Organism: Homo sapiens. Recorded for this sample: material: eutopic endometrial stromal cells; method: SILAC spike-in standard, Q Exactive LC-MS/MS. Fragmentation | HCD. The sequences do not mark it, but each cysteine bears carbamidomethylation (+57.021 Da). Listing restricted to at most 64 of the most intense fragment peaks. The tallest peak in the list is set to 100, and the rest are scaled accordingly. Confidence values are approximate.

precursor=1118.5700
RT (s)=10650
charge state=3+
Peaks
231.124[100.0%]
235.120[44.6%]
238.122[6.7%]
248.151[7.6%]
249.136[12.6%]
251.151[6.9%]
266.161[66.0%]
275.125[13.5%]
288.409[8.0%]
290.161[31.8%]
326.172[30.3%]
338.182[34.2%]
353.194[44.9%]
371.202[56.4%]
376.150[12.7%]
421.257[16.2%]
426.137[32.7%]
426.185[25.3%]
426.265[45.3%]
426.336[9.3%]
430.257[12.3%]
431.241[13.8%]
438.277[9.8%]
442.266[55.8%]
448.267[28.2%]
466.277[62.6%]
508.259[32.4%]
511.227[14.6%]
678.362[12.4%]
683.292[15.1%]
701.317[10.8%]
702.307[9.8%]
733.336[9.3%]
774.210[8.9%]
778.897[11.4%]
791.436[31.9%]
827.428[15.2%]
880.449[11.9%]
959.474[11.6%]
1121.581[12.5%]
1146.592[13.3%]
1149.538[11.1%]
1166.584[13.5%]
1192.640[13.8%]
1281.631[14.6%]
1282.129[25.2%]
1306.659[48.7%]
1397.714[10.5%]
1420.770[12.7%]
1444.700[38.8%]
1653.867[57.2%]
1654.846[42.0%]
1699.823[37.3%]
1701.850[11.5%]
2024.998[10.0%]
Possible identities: {"KHSLPDLPYDYGALEPHINAQIMQLHHSK at M+1": 0.90}
Modifications: none | Matched intensity: 58% | Backbone bonds with an ion: 14 of 28 | Protein: Superoxide dismutase [Mn], mitochondrial (SOD2, P04179) | Location: 25-53 | Organism: Homo sapiens | Precursor neutral mass: 3352.688 Da (M+1 peak) | Residues the ladder does not order: K1-H2, P5-D6, P8-D10, Y11-E15, H17-I18, Q21-I22, M23-L25, H27-K29
Matched peaks: {"235.120": "int PH", "248.151": "b2-H2O+", "249.136": "b2-NH3+", "251.151": "int HI", "266.161": "b2+", "275.125": "int HH", "326.172": "int LPD", "338.182": "int HSL", "353.194": "b3+", "371.202": "y3+", "376.150": "int PYD", "448.267": "b4-H2O+", "466.277": "b4+", "508.259": "y4+", "678.362": "b6+", "701.317": "int PDLPYD", "778.897": "y13++", "791.436": "b7+", "827.428": "y14++", "880.449": "y7+", "1121.581": "y9+", "1149.538": "b10-NH3+", "1166.584": "b10+", "1192.640": "y10+", "1281.631": "y22++", "1282.129": "y22++ 13C", "1306.659": "y11+", "1653.867": "y14+", "1699.823": "b15+"}